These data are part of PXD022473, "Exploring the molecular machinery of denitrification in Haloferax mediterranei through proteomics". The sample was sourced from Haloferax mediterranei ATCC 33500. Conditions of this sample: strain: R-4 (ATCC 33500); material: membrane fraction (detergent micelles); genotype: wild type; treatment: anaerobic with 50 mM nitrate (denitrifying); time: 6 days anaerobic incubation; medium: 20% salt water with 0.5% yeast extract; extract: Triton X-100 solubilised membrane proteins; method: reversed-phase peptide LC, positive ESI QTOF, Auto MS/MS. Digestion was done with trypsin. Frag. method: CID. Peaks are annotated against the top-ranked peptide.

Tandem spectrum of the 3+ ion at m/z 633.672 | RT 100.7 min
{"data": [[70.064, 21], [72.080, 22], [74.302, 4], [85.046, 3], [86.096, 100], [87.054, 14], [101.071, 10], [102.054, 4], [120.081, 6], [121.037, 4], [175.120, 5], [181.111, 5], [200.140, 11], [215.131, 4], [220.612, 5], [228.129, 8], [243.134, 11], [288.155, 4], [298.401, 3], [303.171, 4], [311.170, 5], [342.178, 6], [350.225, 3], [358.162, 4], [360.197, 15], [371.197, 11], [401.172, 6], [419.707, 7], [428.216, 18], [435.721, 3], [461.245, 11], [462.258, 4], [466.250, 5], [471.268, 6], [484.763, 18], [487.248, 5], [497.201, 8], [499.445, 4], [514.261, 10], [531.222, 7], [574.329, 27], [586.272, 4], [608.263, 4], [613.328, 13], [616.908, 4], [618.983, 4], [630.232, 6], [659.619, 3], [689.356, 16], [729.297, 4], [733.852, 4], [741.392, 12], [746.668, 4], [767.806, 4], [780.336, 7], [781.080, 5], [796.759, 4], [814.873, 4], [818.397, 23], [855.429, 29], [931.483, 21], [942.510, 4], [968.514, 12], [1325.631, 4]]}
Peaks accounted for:
72.080: Imm-V
86.096: Imm-L/I
87.054: Imm-N
101.071: Imm-Q
102.054: Imm-E
175.120: y1
243.134: internal EI
342.178: internal VQN
358.162: internal LED
360.197: y3
371.197: b6²⁺
419.707: b7-NH3²⁺
428.216: b7²⁺
461.245: y4
484.763: b8²⁺
514.261: b4
574.329: y5
613.328: b5
689.356: y6
741.392: b6
818.397: y7
855.429: b7
931.483: y8
968.514: b8
Top hit: DREIVQNILEDLTGQR [60%] / DRELVQNILEDLTGQR [35%]
Precursor neutral mass: 1897.994 Da